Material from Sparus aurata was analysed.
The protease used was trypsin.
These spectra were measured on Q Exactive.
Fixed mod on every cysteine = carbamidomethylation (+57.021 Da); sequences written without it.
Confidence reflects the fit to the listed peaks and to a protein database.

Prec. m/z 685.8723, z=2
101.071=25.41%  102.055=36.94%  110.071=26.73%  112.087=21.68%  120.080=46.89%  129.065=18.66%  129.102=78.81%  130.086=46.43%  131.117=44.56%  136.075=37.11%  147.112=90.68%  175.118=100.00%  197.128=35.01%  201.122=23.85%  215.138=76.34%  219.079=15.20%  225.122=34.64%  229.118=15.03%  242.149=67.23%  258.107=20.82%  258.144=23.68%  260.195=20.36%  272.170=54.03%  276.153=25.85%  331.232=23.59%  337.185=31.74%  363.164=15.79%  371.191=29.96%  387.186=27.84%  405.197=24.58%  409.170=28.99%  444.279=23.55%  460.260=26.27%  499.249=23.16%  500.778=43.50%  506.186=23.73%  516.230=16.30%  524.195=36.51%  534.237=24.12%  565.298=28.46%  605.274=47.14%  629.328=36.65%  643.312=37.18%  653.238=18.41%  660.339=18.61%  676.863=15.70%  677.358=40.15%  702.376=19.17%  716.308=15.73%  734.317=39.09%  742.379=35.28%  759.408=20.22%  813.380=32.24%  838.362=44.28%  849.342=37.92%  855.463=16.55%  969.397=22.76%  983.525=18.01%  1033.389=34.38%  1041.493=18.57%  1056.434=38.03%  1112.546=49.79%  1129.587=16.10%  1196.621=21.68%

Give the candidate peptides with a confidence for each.
IQEQLVAERER
Assignment confidence: 99%

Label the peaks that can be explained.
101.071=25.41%[imm Q]  102.055=36.94%[imm E]  110.071=26.73%[?]  112.087=21.68%[imm R-NH3]  120.080=46.89%[?]  129.065=18.66%[?]  129.102=78.81%[?]  130.086=46.43%[?]  131.117=44.56%[?]  136.075=37.11%[?]  147.112=90.68%[?]  175.118=100.00%[y1]  197.128=35.01%[?]  201.122=23.85%[?]  215.138=76.34%[?]  219.079=15.20%[?]  225.122=34.64%[b2-NH3]  229.118=15.03%[?]  242.149=67.23%[b2]  258.107=20.82%[?]  258.144=23.68%[?]  260.195=20.36%[?]  272.170=54.03%[?]  276.153=25.85%[?]  331.232=23.59%[?]  337.185=31.74%[?]  363.164=15.79%[?]  371.191=29.96%[b3]  387.186=27.84%[?]  405.197=24.58%[?]  409.170=28.99%[?]  444.279=23.55%[?]  460.260=26.27%[y3]  499.249=23.16%[b4]  500.778=43.50%[y8²⁺]  506.186=23.73%[?]  516.230=16.30%[?]  524.195=36.51%[?]  534.237=24.12%[?]  565.298=28.46%[y9²⁺]  605.274=47.14%[?]  629.328=36.65%[y10²⁺]  643.312=37.18%[y5-NH3]  653.238=18.41%[?]  660.339=18.61%[y5]  676.863=15.70%[parent-H2O²⁺]  677.358=40.15%[parent-NH3²⁺]  702.376=19.17%[?]  716.308=15.73%[?]  734.317=39.09%[?]  742.379=35.28%[y6-NH3]  759.408=20.22%[y6]  813.380=32.24%[?]  838.362=44.28%[?]  849.342=37.92%[?]  855.463=16.55%[y7-NH3]  969.397=22.76%[?]  983.525=18.01%[y8-NH3]  1033.389=34.38%[?]  1041.493=18.57%[?]  1056.434=38.03%[?]  1112.546=49.79%[?]  1129.587=16.10%[y9]  1196.621=21.68%[b10]